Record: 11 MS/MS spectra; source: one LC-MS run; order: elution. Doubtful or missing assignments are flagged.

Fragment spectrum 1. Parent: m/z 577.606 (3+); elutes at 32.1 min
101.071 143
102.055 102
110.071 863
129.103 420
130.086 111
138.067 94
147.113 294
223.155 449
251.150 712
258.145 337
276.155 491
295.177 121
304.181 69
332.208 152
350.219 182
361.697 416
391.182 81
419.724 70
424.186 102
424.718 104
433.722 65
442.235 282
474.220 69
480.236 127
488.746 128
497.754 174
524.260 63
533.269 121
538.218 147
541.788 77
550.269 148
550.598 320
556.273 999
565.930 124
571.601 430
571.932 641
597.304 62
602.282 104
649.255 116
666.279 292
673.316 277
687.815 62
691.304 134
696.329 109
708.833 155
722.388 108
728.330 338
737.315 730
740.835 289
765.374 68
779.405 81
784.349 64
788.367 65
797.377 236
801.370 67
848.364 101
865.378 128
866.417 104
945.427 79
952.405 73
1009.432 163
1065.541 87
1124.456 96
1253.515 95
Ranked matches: {"HLVKEDGSQAQM(ox)DEK": 0.99}
Chemical formula: C70H115N21O28S | Calculated monoisotopic mass: 1729.7941 Da | Intensity explained: 88% | Backbone bonds with an ion: 14 of 14 | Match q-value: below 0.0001
Fragment matches: 101.071 imm Q, 102.055 imm E, 110.071 imm H, 129.103 y1-H2O, 130.086 y1-NH3, 147.113 y1, 223.155 a2, 251.150 b2, 258.145 y2-H2O, 276.155 y2, 295.177 b5-H2O++, 304.181 b5++, 332.208 b3-H2O, 350.219 b3, 361.697 b6++, 391.182 y3, 424.186 y7-H2O++, 424.718 b8-H2O++, 433.722 b8++, 474.220 y4-CH4SO, 488.746 b9-H2O++, 497.754 b9++, 524.260 b10-H2O++, 533.269 b10++, 538.218 y4, 556.273 parent-CH4SO+++, 571.601 parent-H2O+++, 571.932 parent-NH3+++, 597.304 b11++, 602.282 y5-CH4SO, 649.255 y5-NH3, 666.279 y5, 673.316 y6-CH4SO, 691.304 y12++, 708.833 y13-CH4SO++, 722.388 b6, 728.330 b13++, 737.315 y6, 740.835 y13++, 765.374 y14-CH4SO++, 779.405 b7, 784.349 b14-NH3++, 788.367 y14-H2O++, 797.377 y14++, 801.370 y7-CH4SO, 865.378 y7, 945.427 y9-CH4SO, 952.405 y8, 1009.432 y9, 1065.541 b10, 1124.456 y10, 1253.515 y11

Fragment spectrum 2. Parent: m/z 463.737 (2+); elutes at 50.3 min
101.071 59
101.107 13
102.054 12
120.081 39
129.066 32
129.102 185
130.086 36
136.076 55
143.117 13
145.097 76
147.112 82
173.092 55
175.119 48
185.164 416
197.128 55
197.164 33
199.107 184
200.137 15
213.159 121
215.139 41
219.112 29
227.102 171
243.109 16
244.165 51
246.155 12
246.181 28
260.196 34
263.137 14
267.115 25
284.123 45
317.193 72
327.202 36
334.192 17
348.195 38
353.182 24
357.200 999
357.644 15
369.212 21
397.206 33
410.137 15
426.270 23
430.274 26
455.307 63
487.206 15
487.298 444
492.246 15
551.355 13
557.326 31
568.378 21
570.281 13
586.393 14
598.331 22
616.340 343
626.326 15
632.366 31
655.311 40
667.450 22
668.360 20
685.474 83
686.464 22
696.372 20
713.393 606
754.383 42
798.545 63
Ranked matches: {"TAVYMDVK": 0.90}
Chemical formula: C41H67N9O13S | Calculated monoisotopic mass: 925.4579 Da | Intensity explained: 13% | Backbone bonds with an ion: 5 of 7 | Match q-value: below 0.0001
Fragment matches: 101.107 imm K, 129.102 y1-H2O, 130.086 y1-NH3, 136.076 imm Y, 145.097 a2, 147.112 y1, 173.092 b2, 244.165 a3, 246.181 y2, 492.246 y4, 655.311 y5, 754.383 y6
Likely also present: LVPEGIAAR [z=2] - 175.119 y1, 213.159 b2, 246.155 y2, 317.193 y3, 430.274 y4, 487.298 y5, 616.340 y6, 713.393 y7

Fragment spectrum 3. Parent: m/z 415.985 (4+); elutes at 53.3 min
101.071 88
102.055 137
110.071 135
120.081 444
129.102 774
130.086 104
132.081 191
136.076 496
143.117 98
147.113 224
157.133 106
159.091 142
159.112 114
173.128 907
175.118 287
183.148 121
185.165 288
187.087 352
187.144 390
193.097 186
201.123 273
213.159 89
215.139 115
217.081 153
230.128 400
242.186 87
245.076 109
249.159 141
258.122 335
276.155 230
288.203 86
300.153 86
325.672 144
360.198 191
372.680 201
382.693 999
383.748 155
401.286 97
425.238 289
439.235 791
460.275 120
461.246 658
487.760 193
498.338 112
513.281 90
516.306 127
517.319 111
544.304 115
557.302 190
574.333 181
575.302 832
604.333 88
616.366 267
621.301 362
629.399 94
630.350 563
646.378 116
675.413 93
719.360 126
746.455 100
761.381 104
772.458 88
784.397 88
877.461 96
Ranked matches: {"RGAIDHNIPLITNAR": 0.99}
Chemical formula: C71H121N25O21 | Calculated monoisotopic mass: 1659.9169 Da | Intensity explained: 27% | Backbone bonds with an ion: 9 of 14 | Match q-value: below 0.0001
Fragment matches: 110.071 imm H, 175.118 y1, 300.153 int AID, 325.672 b6++, 360.198 y3, 382.693 b7++, 439.235 b8++, 461.246 y4, 487.760 b9++, 513.281 b5, 544.304 b10++, 557.302 y5-NH3, 574.333 y5, 877.461 b8

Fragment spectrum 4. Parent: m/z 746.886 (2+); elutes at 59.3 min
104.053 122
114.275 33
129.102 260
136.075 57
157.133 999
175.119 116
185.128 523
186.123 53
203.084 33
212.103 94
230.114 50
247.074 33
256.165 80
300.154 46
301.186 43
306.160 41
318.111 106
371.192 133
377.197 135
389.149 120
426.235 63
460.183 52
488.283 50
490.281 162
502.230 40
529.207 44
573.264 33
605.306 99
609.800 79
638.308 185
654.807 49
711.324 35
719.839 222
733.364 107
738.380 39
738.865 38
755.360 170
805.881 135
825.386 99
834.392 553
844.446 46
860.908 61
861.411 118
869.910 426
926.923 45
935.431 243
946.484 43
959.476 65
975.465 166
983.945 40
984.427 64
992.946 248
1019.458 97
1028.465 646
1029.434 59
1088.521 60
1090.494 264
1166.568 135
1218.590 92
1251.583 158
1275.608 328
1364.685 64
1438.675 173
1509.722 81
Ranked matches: {"KLYEDQLDALER": 0.70, "KIYEDQLDALER": 0.20}
Fragment matches (top candidate): 136.075 imm Y, 175.119 y1, 488.283 y4, 738.380 parent-NH3++, 844.446 y7, 959.476 y8, 1088.521 y9, 1251.583 y10
Likely also present: AIADMAGTAYGKDNQQDIAMR [z=3] - 185.128 b2, 256.165 b3, 306.160 y2, 371.192 b4, 377.197 y3, 490.281 y4, 502.230 b5, 605.306 y5, 733.364 y6, 975.465 y8, 1090.494 y9, 1218.590 y10, 1275.608 y11, 1438.675 y12

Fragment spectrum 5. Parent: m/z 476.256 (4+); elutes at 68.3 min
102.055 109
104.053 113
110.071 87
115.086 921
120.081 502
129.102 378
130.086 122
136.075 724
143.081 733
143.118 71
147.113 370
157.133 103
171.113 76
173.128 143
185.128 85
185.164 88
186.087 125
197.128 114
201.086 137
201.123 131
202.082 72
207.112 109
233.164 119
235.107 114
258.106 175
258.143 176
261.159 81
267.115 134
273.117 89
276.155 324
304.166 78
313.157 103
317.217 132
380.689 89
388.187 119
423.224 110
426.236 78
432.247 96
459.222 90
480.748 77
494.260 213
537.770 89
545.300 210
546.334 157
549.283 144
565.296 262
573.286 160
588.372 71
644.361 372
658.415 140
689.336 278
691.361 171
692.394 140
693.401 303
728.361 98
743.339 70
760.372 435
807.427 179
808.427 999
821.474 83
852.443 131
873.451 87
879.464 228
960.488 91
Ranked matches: {"SKSLEVIANSLAGFNHSK": 0.99}
Chemical formula: C83H136N24O27 | Calculated monoisotopic mass: 1901.0007 Da | Intensity explained: 33% | Backbone bonds with an ion: 8 of 17 | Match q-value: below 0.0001
Fragment matches: 102.055 imm E, 110.071 imm H, 120.081 imm F, 129.102 y1-H2O, 130.086 y1-NH3, 143.081 b3-H2O++, 147.113 y1, 273.117 int ANS, 380.689 y7++, 480.748 y9++, 537.770 y10++, 573.286 y11++, 644.361 b6, 689.336 y6, 743.339 y7-NH3, 760.372 y7, 873.451 y8, 960.488 y9
Likely also present: AADFLDGIK [z=2] - 258.106 b3, 317.217 y3, 432.247 y4, 692.394 y6, 807.427 y7

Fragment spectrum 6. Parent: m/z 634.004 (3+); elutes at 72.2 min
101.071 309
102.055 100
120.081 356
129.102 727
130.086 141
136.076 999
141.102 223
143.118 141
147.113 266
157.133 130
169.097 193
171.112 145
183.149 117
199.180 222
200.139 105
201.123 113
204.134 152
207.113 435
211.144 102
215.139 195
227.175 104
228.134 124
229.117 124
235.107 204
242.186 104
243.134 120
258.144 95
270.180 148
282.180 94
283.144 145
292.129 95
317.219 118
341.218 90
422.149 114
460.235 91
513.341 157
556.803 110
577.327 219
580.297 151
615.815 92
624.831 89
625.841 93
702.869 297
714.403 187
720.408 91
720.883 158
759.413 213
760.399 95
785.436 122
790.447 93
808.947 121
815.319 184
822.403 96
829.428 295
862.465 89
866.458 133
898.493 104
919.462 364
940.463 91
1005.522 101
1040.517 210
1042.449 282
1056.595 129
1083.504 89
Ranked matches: {"GLVVNAGIEQPSSVNPYR": 0.60, "other": 0.40}
Fragment matches: 101.071 imm Q, 102.055 imm E, 136.076 imm Y, 143.118 a2, 171.112 b2, 242.186 a3, 270.180 b3, 460.235 y8++, 822.403 y7, 919.462 y8

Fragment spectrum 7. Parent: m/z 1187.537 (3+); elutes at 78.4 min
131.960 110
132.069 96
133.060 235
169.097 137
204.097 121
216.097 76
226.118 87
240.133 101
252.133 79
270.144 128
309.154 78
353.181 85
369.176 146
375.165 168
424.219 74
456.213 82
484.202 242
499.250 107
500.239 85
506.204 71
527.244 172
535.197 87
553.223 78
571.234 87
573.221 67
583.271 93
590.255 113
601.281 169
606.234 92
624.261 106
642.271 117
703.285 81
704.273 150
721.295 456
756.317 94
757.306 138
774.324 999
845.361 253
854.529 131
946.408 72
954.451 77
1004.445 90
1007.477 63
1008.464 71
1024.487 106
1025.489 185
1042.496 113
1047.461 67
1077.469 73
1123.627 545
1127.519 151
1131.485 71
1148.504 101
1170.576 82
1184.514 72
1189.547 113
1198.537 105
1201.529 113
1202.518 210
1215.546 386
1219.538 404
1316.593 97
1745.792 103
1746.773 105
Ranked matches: {"TNPYNMPTGTAAPQTEAPATTETPATTAPAAEDSAN": 0.90}
Chemical formula: C148H230N40O60S | Calculated monoisotopic mass: 3559.5897 Da | Intensity explained: 65% | Backbone bonds with an ion: 16 of 35 | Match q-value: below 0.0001
Fragment matches: 133.060 y1, 169.097 int AP, 204.097 y2, 216.097 b2, 226.118 int PQ, 240.133 int AAP, 252.133 int PAT-H2O, 270.144 int PAT, 369.176 int EAPA, 375.165 int NPY, 484.202 int PAAED, 499.250 int PTGTAA, 506.204 int PYNM, 527.244 int PQTEA, 535.197 y5, 571.234 int PAAEDS, 590.255 b5, 601.281 int PATTET, 606.234 y6, 703.285 b6-H2O, 704.273 b6-NH3, 721.295 b6, 756.317 y8-H2O, 774.324 y8, 845.361 y9, 946.408 y10, 1047.461 y11, 1077.469 b10, 1131.485 b11-NH3, 1148.504 b11, 1201.529 b12-H2O, 1202.518 b12-NH3, 1215.546 y13, 1219.538 b12, 1316.593 b13

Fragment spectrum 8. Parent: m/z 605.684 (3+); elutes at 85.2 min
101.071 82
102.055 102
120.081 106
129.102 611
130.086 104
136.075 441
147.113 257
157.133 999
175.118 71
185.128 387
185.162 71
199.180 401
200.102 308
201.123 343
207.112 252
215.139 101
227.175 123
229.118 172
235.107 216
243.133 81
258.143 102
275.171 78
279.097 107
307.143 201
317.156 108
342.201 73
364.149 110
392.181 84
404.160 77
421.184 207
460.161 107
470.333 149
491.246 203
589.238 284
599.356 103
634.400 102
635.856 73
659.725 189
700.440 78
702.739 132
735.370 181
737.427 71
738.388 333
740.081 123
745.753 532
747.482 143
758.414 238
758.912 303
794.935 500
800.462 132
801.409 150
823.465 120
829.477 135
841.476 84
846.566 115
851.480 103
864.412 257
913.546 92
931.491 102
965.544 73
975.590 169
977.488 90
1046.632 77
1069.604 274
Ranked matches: {"LLDYIKPDVVHVLYK": 0.90}
Chemical formula: C88H139N19O22 | Calculated monoisotopic mass: 1814.0342 Da | Intensity explained: 26% | Backbone bonds with an ion: 6 of 14 | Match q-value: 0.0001
Fragment matches: 129.102 y1-H2O, 130.086 y1-NH3, 136.075 imm Y, 147.113 y1, 199.180 a2, 227.175 b2, 342.201 b3, 392.181 int LDY, 599.356 y10++, 737.427 y12++, 794.935 y13++, 851.480 y14++, 1069.604 y9
Likely also present: GLKLEQATIEMLGTADK [z=3] - 491.246 y5, 735.370 y7, 841.476 b8, 864.412 y8

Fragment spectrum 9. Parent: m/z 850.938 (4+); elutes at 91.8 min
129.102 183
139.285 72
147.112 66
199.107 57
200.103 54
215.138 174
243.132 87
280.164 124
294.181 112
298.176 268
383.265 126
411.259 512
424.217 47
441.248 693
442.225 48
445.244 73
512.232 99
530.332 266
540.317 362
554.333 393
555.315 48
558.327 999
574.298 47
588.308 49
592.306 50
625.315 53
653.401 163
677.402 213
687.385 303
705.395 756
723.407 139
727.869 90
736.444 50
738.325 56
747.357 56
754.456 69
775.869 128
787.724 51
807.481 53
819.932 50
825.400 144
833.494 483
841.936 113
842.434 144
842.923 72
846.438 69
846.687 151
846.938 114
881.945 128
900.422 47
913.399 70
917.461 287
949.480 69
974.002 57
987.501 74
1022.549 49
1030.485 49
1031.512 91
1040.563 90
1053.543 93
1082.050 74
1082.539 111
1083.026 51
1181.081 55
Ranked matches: {"ELAQILKEDPTTDIAIVGHTDKVGTYEANMK": 0.90}
Chemical formula: C148H242N38O51S | Calculated monoisotopic mass: 3399.7232 Da | Intensity explained: 27% | Backbone bonds with an ion: 14 of 30 | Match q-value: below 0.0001
Fragment matches: 129.102 y1-H2O, 147.112 y1, 215.138 a2, 243.132 b2, 424.217 b4-H2O, 442.225 b4, 555.315 b5, 588.308 y16+++, 727.869 b13++, 738.325 y6-NH3, 747.357 y13++, 775.869 y14++, 787.724 y22+++, 819.932 b15++, 825.400 y15++, 846.438 parent-H2O++++, 846.687 parent-NH3++++, 846.938 parent-NH3++++ isotope, 881.945 y16++, 913.399 y8, 917.461 y17++, 949.480 y26+++, 974.002 y18++, 1022.549 b9-H2O, 1031.512 y19++, 1040.563 b9, 1053.543 y29+++, 1082.050 y20++, 1181.081 y22++

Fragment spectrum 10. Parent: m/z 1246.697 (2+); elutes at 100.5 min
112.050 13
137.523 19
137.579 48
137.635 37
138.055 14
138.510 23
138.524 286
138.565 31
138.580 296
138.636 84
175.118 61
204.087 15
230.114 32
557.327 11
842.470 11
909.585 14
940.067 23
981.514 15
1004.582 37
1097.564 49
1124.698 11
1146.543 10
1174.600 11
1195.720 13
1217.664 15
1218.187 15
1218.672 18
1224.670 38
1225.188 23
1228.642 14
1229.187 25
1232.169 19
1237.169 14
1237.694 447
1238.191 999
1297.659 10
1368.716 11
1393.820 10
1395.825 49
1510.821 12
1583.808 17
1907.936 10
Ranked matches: {"QINEEIVRDTVASGAPINAILLR": 0.90}
Chemical formula: C108H186N32O35 | Calculated monoisotopic mass: 2491.3758 Da | Intensity explained: 60% | Backbone bonds with an ion: 7 of 22 | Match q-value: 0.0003
Fragment matches: 175.118 y1, 909.585 y8, 940.067 y18++, 981.514 b19-NH3++, 1004.582 y19++, 1097.564 b9, 1124.698 y11, 1195.720 y12, 1237.694 parent-H2O++, 1238.191 parent-NH3++, 1297.659 b11, 1368.716 b12, 1395.825 y14, 1583.808 b15

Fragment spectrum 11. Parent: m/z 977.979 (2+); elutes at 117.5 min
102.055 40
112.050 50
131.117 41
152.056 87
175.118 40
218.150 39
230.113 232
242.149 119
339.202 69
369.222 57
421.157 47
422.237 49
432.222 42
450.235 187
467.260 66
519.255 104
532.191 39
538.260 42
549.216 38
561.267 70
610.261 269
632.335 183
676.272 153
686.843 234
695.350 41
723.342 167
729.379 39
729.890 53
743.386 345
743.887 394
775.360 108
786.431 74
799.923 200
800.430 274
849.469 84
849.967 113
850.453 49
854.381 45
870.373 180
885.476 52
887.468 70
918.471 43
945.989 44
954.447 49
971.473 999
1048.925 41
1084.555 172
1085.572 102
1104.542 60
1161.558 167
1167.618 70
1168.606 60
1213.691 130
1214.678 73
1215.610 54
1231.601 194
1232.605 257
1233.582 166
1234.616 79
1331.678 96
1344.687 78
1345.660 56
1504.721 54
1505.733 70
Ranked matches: {"QPLQC(cam)IMIPVVDEEQR": 0.90}
Chemical formula: C83H139N23O27S2 | Calculated monoisotopic mass: 1953.9652 Da | Intensity explained: 32% | Backbone bonds with an ion: 9 of 15 | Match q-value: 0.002 | Source protein: Isoleucine--tRNA ligase (ileS, A0A6N2TT18)
Fragment matches: 102.055 imm E, 175.118 y1, 339.202 b3, 432.222 y3, 450.235 b4-NH3, 467.260 b4, 561.267 y4, 610.261 b5-NH3, 723.342 b6-NH3, 775.360 y6, 854.381 b7-NH3, 954.447 y8-NH3, 971.473 y8, 1084.555 y9, 1215.610 y10, 1505.733 b13-H2O
Likely also present: VSVHDIVHPTTGELLVAGGEEITEEVAK [z=3] - 218.150 y2, 538.260 b5, 887.468 b8, 918.471 y8, 1085.572 b10, 1104.542 y10, 1161.558 y11, 1232.605 y12

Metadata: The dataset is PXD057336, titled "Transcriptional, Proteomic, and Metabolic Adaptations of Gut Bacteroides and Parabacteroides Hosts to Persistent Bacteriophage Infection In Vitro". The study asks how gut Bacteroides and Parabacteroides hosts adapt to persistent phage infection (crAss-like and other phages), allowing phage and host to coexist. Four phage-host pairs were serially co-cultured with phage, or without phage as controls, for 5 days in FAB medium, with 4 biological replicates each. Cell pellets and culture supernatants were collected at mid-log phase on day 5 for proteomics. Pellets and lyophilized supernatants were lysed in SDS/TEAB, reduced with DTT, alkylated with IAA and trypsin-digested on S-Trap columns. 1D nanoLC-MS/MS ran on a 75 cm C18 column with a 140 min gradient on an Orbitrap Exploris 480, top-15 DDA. Digest: trypsin. Mass spectrometer Orbitrap Exploris 480, fragmentation HCD.